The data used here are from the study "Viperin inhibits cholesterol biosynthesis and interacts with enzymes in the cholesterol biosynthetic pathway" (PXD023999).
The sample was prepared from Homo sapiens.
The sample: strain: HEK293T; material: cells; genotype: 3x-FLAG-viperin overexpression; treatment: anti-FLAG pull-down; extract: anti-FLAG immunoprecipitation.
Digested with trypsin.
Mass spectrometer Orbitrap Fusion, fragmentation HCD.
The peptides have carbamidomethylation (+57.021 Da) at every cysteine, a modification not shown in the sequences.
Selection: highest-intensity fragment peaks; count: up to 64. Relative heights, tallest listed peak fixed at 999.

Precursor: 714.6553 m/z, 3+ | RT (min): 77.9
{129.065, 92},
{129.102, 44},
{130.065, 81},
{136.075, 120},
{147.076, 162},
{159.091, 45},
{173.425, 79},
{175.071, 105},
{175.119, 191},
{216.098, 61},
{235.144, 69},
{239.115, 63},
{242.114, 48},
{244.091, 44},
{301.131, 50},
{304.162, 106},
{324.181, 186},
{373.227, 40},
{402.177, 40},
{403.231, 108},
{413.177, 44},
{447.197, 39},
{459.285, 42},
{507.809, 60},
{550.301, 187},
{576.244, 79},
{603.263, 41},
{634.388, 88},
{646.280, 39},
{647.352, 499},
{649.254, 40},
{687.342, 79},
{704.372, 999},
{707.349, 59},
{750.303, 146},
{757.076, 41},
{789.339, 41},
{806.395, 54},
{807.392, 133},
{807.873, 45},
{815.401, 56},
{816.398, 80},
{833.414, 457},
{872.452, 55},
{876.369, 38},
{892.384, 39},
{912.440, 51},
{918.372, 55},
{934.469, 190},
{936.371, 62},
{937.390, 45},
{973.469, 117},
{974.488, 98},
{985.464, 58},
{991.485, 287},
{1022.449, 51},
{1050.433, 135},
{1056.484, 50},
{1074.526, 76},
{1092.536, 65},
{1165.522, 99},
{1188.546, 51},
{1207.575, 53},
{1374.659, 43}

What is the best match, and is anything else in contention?
SSSSYHTWNTGTEGPFVER
Posterior probability: 0.99

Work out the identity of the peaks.
175.119: y_1, 304.162: y_2, 403.231: y_3, 550.301: y_4, 647.352: y_5, 324.181: y_5(2+), 704.372: y_6, 833.414: y_7, 934.469: y_8, 991.485: y_9, 1092.536: y_10, 175.071: b_2, 649.254: b_6, 750.303: b_7, 936.371: b_8, 1050.433: b_9, 576.244: b_10(2+), 687.342: y_6-17, 815.401: y_7-18, 816.398: y_7-17, 973.469: y_9-18, 1074.526: y_10-18, 1188.546: y_11-18, 1374.659: y_12-18, 244.091: b_3-18, 918.372: b_8-18, 646.280: b_12-18(2+), 147.076: a_2, 216.098: int(NT), 239.115: int(HT), 301.131: int(YH), 402.177: int(YHT), 136.075: immonium Y, 159.091: immonium W

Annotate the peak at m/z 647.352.
It is y_5 at m/z 647.352: the last 5 residues (PFVER), charge 1+.

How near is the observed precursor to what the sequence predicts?
That is an error of -0.4 ppm, since the calculated m/z is 714.6556.